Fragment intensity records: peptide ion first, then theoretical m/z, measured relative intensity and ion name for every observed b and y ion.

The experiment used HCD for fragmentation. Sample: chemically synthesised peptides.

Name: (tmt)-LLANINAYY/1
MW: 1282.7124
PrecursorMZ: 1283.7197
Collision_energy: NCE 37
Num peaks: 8
343.254 75 b1
345.145 2 y2
456.338 68 b2
527.375 62 b3
641.418 100 b4
754.502 20 b5
868.545 27 b6
939.582 8 b7

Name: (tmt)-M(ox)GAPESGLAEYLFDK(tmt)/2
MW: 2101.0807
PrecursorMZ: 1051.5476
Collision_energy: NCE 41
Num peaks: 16
376.276 100 y1
377.206 9 b1
434.227 9 b2
491.303 20 y2
505.264 10 b3
638.371 23 y3
731.360 1 b5
751.455 12 y4
875.413 3 b7
914.518 11 y5
1043.561 5 y6
1114.598 5 y7
1227.682 1 y8
1284.704 2 y9
1371.736 2 y10
1597.831 1 y12

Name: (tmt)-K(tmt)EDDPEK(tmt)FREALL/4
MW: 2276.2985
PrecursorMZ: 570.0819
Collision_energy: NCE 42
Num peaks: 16
132.102 4 y1
245.186 2 y2
294.218 4 b1²⁺
358.739 5 b2²⁺
416.252 31 b3²⁺
473.766 100 b4²⁺
510.631 8 b7³⁺
522.292 3 b5²⁺
559.654 3 b8³⁺
601.367 3 y5
654.701 1 b10³⁺
666.398 42 y9²⁺
678.381 1 b11³⁺
723.911 3 y10²⁺
748.435 4 y6
946.525 3 b4

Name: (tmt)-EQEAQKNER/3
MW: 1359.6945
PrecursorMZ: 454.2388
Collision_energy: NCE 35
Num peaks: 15
175.119 40 y1
273.653 5 y4²⁺
304.162 11 y2
337.683 5 y5²⁺
359.213 20 b1
373.201 18 y6²⁺
418.204 78 y3
487.271 51 b2
529.277 9 b7²⁺
546.299 67 y4
616.314 100 b3
674.358 44 y5
687.351 36 b4
745.395 16 y6
815.410 15 b5